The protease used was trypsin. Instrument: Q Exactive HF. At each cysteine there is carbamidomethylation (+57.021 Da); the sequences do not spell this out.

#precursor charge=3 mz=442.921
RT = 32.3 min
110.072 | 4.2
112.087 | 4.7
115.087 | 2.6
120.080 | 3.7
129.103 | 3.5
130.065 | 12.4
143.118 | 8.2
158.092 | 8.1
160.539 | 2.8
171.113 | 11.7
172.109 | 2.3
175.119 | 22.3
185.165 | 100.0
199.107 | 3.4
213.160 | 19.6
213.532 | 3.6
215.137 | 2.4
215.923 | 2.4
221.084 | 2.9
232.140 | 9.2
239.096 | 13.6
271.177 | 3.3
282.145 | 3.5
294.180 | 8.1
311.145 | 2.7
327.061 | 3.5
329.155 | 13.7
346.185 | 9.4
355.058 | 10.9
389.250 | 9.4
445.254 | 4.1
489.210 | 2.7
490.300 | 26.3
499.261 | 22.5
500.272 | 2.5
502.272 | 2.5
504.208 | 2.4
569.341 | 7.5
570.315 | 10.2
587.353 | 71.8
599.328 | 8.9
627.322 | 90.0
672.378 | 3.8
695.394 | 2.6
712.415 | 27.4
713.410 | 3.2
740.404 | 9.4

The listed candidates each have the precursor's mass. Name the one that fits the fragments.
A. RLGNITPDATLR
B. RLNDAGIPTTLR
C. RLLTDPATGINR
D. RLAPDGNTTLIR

B, peptide RLNDAGIPTTLR. The number of matched b and y ions is 3 for A, 8 for B, 1 for C and 1 for D.

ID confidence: 99%
Peak assignments: {"y1": 175.119, "y3": 389.250, "y4": 490.300, "y5": 587.353, "y5^2": 294.180, "b4": 499.261, "b6": 627.322, "b7": 740.404, "y1-NH3": 158.092, "y2-NH3": 271.177, "y5-H2O": 569.341, "a6": 599.328, "a7": 712.415, "internal GI-CO": 143.118, "internal GI": 171.113, "internal PT": 199.107, "immonium R-NH3": 112.087}